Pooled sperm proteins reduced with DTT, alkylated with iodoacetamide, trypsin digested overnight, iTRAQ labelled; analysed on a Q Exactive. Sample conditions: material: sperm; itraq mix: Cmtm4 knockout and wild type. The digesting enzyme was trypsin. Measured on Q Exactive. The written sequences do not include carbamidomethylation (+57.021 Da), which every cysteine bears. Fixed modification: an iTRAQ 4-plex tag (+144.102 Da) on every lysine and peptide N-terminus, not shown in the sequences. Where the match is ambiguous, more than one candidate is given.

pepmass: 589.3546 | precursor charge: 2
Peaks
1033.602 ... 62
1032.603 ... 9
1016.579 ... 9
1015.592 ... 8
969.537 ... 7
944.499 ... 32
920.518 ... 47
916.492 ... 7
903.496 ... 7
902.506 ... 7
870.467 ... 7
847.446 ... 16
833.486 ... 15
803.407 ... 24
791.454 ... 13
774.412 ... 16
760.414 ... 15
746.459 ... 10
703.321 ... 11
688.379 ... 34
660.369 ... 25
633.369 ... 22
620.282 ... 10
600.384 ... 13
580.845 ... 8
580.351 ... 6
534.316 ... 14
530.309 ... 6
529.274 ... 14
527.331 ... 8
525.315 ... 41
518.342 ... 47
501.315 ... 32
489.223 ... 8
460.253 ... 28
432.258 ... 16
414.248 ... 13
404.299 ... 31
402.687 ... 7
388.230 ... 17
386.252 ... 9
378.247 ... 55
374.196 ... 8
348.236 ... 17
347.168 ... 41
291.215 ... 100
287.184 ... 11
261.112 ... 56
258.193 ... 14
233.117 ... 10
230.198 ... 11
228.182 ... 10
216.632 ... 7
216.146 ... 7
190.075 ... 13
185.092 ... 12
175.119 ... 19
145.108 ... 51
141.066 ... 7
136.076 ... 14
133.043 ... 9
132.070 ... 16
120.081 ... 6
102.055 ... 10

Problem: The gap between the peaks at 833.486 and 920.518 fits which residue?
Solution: They sit 87.032 apart, and that matches serine (S) (residue mass 87.032).

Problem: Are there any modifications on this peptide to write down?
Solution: No modification to report.

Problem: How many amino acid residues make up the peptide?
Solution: 8 amino acid residues.

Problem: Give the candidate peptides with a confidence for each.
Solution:
#1 LSSLDNLK | 99%

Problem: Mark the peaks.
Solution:
y1	291.215
y2	404.299
y3	518.342
y4	633.369
y5	746.459
y6	833.486
y7	920.518
b1	258.193
b3	432.258
b5	660.369
b6	774.412
y3-NH3	501.315
y7-H2O	902.506
y7-NH3	903.496
b3-H2O	414.248
b4-H2O	527.331
b7-NH3	870.467
a1	230.198
prec-H2O++	580.351
prec-NH3++	580.845
whole tag	145.108

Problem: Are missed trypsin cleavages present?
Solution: No, none.

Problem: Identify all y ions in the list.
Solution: y1, y2, y3, y4, y5, y6 and y7.